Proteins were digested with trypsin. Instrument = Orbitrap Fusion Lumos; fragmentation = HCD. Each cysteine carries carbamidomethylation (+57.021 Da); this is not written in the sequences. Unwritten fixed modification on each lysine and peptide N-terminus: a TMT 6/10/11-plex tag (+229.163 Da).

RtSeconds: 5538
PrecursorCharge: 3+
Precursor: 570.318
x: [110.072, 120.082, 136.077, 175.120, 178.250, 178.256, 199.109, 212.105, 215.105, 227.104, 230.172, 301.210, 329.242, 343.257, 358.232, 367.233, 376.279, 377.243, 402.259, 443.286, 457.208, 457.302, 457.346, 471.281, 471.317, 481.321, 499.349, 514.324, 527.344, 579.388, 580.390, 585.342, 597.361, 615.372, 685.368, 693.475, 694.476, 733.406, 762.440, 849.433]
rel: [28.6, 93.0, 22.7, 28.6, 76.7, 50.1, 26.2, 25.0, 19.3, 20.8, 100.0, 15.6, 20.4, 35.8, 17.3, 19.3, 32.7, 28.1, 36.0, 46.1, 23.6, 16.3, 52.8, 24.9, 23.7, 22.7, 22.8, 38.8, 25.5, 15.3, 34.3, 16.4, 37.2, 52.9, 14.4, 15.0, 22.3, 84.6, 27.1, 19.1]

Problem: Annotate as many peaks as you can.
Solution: 175.120 is y(1) | 733.406 is y(6) | 329.242 is b(1) | 443.286 is b(2) | 514.324 is b(3) | 615.372 is b(4) | 762.440 is b(5) | 597.361 is b(4)-H2O | 120.082 is imm F | 136.077 is imm Y | 230.172 is intact tag

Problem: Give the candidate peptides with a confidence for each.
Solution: VNATFVDPNIYAR
Match probability: 99%

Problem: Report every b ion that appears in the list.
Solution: b1, b2, b3, b4 and b5.